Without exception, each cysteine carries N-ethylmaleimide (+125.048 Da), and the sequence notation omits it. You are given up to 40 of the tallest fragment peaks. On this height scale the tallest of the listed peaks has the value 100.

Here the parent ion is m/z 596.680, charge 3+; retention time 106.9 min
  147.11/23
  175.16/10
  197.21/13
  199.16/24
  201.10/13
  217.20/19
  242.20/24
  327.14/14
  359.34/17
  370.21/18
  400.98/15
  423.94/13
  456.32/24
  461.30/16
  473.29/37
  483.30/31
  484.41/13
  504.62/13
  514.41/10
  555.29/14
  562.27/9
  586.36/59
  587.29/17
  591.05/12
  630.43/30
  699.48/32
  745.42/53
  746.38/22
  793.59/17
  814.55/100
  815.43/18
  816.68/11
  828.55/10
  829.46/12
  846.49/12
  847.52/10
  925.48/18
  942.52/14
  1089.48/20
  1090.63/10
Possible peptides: {"KIQLFDTQDLINVLK": "99%"}
Calculated mass: 1787.0193 Da
Share of listed intensity explained: 72%
Backbone bonds with an ion: 11 of 14
From protein: FAST kinase domain-containing protein 5, mitochondrial (FASTKD5, Q7L8L6)
Residues: 197-211
Taxon: Homo sapiens
Order not fixed by the main ion series: K1-Q3, V13-L14
Interpreted peaks: 147.11: y1; 242.20: b2 or y2-H2O; 359.34: y3; 370.21: b3; 423.94: b7²⁺; 456.32: y4-NH3; 473.29: y4; 483.30: b4; 484.41: b4 M+1; 586.36: y5; 587.29: y5 M+1; 591.05: p-H2O³⁺; 630.43: b5; 699.48: y6; 745.42: b6; 746.38: b6 M+1; 814.55: y7; 815.43: y7 M+1; 829.46: b7-NH3; 846.49: b7; 942.52: y8; 1089.48: b9; 1090.63: b9 M+1

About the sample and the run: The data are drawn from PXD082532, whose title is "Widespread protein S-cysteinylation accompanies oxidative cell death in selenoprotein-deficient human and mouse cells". Organisms in this study: Homo sapiens and Mus musculus. The sample: extract: in-gel tryptic digest. The protein sample was treated with trypsin for digestion. The instrument in this experiment was Orbitrap Fusion Lumos; ions were fragmented by HCD. MS2 resolution: low (0.5 m/z tolerance).